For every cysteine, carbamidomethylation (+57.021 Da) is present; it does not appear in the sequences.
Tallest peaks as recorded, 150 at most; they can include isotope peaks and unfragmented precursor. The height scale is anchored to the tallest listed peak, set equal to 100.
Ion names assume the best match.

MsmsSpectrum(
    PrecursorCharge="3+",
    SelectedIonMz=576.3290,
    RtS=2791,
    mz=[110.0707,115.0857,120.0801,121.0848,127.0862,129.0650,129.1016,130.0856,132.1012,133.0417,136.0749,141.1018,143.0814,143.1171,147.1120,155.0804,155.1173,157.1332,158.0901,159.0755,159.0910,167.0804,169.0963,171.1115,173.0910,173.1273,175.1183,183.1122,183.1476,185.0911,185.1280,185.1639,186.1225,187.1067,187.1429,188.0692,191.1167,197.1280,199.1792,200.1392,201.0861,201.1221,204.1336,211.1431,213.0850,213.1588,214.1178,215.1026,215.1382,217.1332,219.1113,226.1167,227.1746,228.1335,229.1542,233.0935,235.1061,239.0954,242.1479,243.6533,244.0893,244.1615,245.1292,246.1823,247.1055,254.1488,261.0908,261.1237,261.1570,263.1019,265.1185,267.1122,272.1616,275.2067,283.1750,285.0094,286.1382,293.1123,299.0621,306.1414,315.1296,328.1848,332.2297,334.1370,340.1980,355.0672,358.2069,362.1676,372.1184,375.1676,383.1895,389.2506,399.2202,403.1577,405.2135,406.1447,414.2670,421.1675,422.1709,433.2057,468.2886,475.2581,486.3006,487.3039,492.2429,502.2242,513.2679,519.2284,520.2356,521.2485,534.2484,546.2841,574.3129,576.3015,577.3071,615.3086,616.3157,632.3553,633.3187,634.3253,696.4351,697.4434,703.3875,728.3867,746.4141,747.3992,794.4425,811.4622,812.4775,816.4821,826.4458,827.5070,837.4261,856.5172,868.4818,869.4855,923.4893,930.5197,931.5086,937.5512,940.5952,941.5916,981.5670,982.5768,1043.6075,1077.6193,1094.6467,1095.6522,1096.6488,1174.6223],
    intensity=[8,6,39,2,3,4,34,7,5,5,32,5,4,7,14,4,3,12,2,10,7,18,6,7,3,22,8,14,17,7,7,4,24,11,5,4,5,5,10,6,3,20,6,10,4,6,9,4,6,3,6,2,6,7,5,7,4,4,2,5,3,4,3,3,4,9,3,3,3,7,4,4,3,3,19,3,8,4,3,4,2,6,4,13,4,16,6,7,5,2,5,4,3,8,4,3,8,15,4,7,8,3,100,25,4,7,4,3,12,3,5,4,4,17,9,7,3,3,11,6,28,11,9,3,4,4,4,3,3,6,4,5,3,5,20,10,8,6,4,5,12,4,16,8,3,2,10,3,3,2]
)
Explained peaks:
| m/z | ion |
|---|---|
| 120.0801 | F immonium |
| 121.0848 | F immonium 13C |
| 129.1016 | y(1)-H2O |
| 130.0856 | y(1)-NH3 |
| 147.1120 | y(1) |
| 173.1273 | a(2) |
| 183.1122 | b(2)-H2O |
| 186.1225 | y(2)-H2O |
| 187.1067 | y(2)-NH3 |
| 201.1221 | b(2) |
| 204.1336 | y(2) |
| 243.6533 | y(5)^2+ |
| 244.1615 | a(3) |
| 254.1488 | b(3)-H2O |
| 272.1616 | b(3) |
| 283.1750 | int PGK |
| 286.1382 | int LGD |
| 306.1414 | int SAF |
| 328.1848 | int DVI |
| 332.2297 | y(3) |
| 334.1370 | int AFD |
| 340.1980 | int PGKG |
| 362.1676 | int FDV |
| 383.1895 | int LGDP |
| 389.2506 | y(4) |
| 399.2202 | int ILGD |
| 421.1675 | int SAFD |
| 422.1709 | int SAFD 13C |
| 433.2057 | int AFDV |
| 486.3006 | y(5) |
| 487.3039 | y(5) 13C |
| 534.2484 | b(5) |
| 615.3086 | b(6)-H2O |
| 616.3157 | b(6)-H2O 13C |
| 633.3187 | b(6) |
| 634.3253 | b(6) 13C |
| 696.4351 | y(7) |
| 697.4434 | y(7) 13C |
| 728.3867 | b(7)-H2O |
| 746.4141 | b(7) |
| 794.4425 | y(8)-NH3 |
| 811.4622 | y(8) |
| 868.4818 | y(9) |
| 869.4855 | y(9) 13C |
| 981.5670 | y(10) |
| 982.5768 | y(10) 13C |
| 1077.6193 | y(11)-NH3 |
| 1094.6467 | y(11) |
| 1095.6522 | y(11) 13C |
| 1096.6488 | y(11) 13C2 |
Interpretation: ISAFDVILGDPIPGKGK 0.99
Calculated mass: 1725.9665 Da; Mass error: -0.8 ppm; Matched intensity: 51%; Backbone bonds with an ion: 13 of 16; Measured neutral mass: 1725.965 Da; Residues the ladder does not order: I1-S2, F4-D5, P11-I12

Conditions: For digestion, trypsin was used. Setup: Orbitrap Exploris 480, HCD.